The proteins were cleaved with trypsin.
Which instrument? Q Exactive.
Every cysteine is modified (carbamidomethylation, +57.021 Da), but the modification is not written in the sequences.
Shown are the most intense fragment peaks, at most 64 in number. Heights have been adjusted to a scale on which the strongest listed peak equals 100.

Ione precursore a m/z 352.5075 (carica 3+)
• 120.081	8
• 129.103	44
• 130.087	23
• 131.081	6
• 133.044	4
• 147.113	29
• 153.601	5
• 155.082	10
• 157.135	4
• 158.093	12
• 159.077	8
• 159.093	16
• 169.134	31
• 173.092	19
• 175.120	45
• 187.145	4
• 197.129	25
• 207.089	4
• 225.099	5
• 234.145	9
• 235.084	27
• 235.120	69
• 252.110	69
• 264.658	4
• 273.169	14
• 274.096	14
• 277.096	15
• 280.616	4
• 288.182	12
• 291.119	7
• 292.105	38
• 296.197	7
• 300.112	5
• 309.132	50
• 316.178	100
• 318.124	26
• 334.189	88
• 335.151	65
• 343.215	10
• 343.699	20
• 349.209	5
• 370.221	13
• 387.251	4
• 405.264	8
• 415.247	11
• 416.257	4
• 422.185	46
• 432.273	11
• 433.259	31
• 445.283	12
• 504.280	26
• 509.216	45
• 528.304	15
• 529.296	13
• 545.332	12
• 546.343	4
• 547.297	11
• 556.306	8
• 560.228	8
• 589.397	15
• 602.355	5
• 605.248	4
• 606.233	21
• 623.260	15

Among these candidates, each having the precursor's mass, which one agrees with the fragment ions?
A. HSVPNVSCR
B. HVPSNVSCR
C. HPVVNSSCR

Option C: HPVVNSSCR.

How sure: 99%
Ions assigned:
- imm(C(cam)), 133.044
- y1-NH3, 158.093
- int PV-CO, 169.134
- y1, 175.120
- int PV, 197.129
- b2, 235.120
- int PVV, 296.197
- b3-H2O, 316.178
- y2-NH3, 318.124
- b3, 334.189
- y2, 335.151
- a4, 405.264
- b4-H2O, 415.247
- y3, 422.185
- b4, 433.259
- y4, 509.216
- b5-H2O, 529.296
- b5, 547.297
- y5-H2O, 605.248
- y5-NH3, 606.233
- y5, 623.260